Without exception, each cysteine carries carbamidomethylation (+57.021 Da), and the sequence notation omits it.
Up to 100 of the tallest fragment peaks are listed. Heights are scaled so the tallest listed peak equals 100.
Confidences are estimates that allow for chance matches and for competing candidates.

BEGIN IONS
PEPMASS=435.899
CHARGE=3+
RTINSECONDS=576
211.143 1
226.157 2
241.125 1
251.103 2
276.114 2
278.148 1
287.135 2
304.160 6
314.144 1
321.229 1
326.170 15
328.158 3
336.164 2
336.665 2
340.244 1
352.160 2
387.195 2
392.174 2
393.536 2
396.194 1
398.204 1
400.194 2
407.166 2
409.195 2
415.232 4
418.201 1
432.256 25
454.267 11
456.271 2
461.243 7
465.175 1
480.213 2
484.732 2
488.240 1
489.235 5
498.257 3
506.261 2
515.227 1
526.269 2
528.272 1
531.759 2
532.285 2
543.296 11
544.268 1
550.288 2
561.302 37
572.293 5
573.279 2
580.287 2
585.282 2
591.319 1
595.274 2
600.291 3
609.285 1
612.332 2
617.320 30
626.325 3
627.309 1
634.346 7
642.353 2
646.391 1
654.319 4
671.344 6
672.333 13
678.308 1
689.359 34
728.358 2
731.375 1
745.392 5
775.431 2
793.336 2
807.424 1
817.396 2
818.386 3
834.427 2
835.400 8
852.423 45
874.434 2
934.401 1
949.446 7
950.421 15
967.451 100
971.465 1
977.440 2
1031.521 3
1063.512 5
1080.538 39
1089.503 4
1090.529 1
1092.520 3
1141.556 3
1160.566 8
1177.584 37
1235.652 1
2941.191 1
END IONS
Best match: KPIDYQEKER
ID confidence: firm
Formula: C57H92N16O19
Monoisotopic mass: 1304.6725 Da
Cleavages seen: 8 of 9
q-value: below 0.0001
Stretches of unproven order: E9-R10
Ion assignments:
* 304.16 = y2
* 432.26 = y3
* 561.30 = y4
* 689.36 = y5
* 852.42 = y6
* 967.45 = y7
* 1080.54 = y8
* 1177.58 = y9
* 226.16 = b2
* 454.27 = b4
* 617.32 = b5
* 745.39 = b6
* 874.43 = b7
* 287.14 = y2-NH3
* 415.23 = y3-NH3
* 543.30 = y4-H2O
* 544.27 = y4-NH3
* 671.34 = y5-H2O
* 672.33 = y5-NH3
* 336.67 = y5-NH3(2+)
* 834.43 = y6-H2O
* 835.40 = y6-NH3
* 418.20 = y6-NH3(2+)
* 949.45 = y7-H2O
* 950.42 = y7-NH3
* 1063.51 = y8-NH3
* 531.76 = y8-H2O(2+)
* 1160.57 = y9-NH3
* 580.29 = y9-H2O(2+)
* 321.23 = b3-H2O
* 728.36 = b6-NH3
* 211.14 = PI internal
* 326.17 = PID internal
* 489.24 = PIDY internal

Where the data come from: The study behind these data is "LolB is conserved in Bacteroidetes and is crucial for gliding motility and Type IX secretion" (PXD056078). The sample derives from Flavobacterium johnsoniae. The peptides come from proteins digested with trypsin. Data were collected on timsTOF Pro.